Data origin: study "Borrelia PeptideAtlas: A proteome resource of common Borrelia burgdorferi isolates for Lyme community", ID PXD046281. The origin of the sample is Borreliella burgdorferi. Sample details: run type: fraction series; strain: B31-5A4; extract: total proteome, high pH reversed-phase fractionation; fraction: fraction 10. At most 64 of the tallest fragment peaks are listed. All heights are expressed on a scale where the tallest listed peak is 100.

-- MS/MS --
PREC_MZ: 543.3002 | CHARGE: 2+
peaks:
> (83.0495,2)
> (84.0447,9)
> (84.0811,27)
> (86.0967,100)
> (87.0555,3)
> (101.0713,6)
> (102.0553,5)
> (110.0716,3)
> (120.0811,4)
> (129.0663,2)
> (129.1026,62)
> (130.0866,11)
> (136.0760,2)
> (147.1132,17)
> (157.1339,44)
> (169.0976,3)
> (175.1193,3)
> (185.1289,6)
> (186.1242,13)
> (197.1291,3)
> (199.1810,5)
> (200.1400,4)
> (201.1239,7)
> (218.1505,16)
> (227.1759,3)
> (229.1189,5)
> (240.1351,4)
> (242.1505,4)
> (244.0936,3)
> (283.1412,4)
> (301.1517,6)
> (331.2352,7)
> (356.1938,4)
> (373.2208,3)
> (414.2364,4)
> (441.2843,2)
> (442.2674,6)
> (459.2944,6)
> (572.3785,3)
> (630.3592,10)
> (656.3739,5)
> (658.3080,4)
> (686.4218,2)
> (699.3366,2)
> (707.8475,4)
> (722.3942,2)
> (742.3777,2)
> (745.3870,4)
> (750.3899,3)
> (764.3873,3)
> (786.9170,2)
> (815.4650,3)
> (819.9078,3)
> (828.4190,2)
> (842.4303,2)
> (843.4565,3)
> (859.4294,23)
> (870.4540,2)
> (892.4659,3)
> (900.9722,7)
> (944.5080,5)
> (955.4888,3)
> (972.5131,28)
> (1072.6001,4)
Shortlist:
  [Acetyl]-VVDRN[Deamidated]QLAK - almost certain, 98%
Elemental formula: C46H80N14O16
Mass error: -1.7 ppm
Matched intensity: 51%
Backbone bonds with an ion: 4 of 8
Observed mass: 1084.586 Da
Peak assignments: 147.1132 [y1]; 218.1505 [y2]; 331.2352 [y3]; 459.2944 [y4]; 129.1026 [y1-H2O]; 130.0866 [y1-NH3]; 200.1400 [y2-H2O]; 201.1239 [y2-NH3]; 441.2843 [y4-H2O]; 442.2674 [y4-NH3]; 828.4190 [y7-NH3]; 84.0447 [imm(Q-NH3)]; 84.0811 [imm(K-NH3)]; 86.0967 [imm(L/I)]; 101.0713 [imm(Q)]